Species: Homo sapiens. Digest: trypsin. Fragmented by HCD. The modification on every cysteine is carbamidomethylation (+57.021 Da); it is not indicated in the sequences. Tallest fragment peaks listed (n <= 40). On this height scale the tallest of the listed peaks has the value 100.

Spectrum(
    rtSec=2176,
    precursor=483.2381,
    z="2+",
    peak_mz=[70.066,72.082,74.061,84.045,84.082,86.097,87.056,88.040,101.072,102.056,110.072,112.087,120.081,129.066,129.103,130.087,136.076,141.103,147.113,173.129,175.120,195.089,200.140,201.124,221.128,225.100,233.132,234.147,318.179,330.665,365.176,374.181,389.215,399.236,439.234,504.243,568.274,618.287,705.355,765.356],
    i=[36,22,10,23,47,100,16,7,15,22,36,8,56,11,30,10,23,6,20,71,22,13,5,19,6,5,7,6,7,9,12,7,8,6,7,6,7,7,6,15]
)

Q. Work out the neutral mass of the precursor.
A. Mass (neutral) 964.462 Da, computed as (m/z − 1.00728) × 2.

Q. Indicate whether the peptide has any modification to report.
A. Negative.

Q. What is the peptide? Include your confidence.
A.
1) SLFNDAGNK (confident)

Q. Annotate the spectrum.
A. [(84.082, "imm K-NH3"), (86.097, "imm L/I"), (87.056, "imm N"), (88.040, "imm D"), (101.072, "internal-AG-CO"), (120.081, "imm F"), (129.066, "internal-AG"), (129.103, "y1-H2O"), (130.087, "y1-NH3"), (147.113, "y1"), (173.129, "a2"), (201.124, "b2"), (318.179, "y3"), (389.215, "y4"), (504.243, "y5"), (618.287, "y6"), (765.356, "y7")]

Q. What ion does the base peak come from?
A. It is imm L/I at m/z 86.097: the immonium ion of leucine or isoleucine.

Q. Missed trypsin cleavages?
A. No missed cleavages.

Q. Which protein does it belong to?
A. BRCA1-associated RING domain protein 1 (BARD1, Q99728), residues 131 to 139.

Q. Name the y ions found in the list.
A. y1, y3, y4, y5, y6 and y7.